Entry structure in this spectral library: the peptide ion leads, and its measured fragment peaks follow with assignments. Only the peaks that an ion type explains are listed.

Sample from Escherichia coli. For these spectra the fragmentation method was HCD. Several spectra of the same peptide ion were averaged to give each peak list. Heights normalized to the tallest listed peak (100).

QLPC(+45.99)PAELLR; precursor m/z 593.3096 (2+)
[
84.045: 6 = immonium E-18
86.097: 22 = immonium L/I
101.071: 4 = a1
175.119: 7 = y1
214.155: 59 = a2
224.139: 17 = b2-18
225.123: 3 = b2-17
242.150: 13 = b2
288.202: 2 = y2
298.139: 1 = int. PAE
322.176: 3 = b3-17
349.713: 20 = y6^2+
401.286: 4 = y3
424.211: 2 = y7^2+
472.737: 7 = y8^2+
530.329: 3 = y4
584.305: 3 = parent-18^2+
601.366: 3 = y5
698.419: 43 = y6
847.416: 10 = y7
927.438: 2 = y8-17
944.468: 100 = y8
]
Assignment confidence: 99%

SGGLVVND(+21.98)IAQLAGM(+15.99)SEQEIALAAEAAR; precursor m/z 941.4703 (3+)
[
101.071: 12 = immonium Q
143.118: 16 = int. GL-28
145.061: 14 = b2
158.093: 11 = y1-17
171.113: 13 = int. GL
175.119: 63 = y1
202.082: 87 = b3
228.135: 11 = int. GGL
246.157: 10 = y2
287.172: 90 = a4
297.157: 13 = b4-18
315.167: 100 = b4
317.193: 28 = y3
386.240: 33 = a5
396.225: 10 = b5-18
414.236: 39 = b5
517.274: 19 = y5
588.311: 33 = y6
701.393: 29 = y7
772.432: 50 = y8
877.444: 10 = b9
885.520: 36 = y9
948.481: 10 = b10
1014.557: 26 = y10
1076.545: 14 = b11
1123.557: 62 = y22-64^2+
1125.591: 11 = y11-17
1142.622: 27 = y11
1155.564: 15 = y22^2+
1173.090: 69 = y23-64^2+
1205.097: 15 = y23^2+
1271.674: 12 = y12
]
Assignment confidence: 99%

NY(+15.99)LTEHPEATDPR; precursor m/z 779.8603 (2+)
[
110.071: 24 = immonium H
112.087: 1 = immonium R-17
158.093: 3 = y1-17
175.119: 22 = y1
217.082: 2 = int. TD
227.103: 3 = int. PE
235.120: 2 = int. HP
239.114: 6 = int. EH-28
249.099: 2 = int. EH-18
254.162: 2 = y2-18
255.145: 7 = y2-17
266.113: 1 = a2
267.109: 13 = int. EH
272.172: 100 = y2
276.098: 5 = b2-18
277.081: 3 = b2-17
294.108: 6 = b2
298.141: 2 = int. PEA
368.158: 2 = int. TEH
407.191: 4 = b3
481.240: 1 = int. LTEH
490.227: 2 = b4-18
619.275: 1 = b5-18
746.343: 2 = a6
774.350: 2 = b6
785.376: 7 = y7
922.433: 1 = y8
1051.490: 1 = y9
1152.533: 1 = y10
1287.547: 2 = b11
]
Assignment confidence: 99%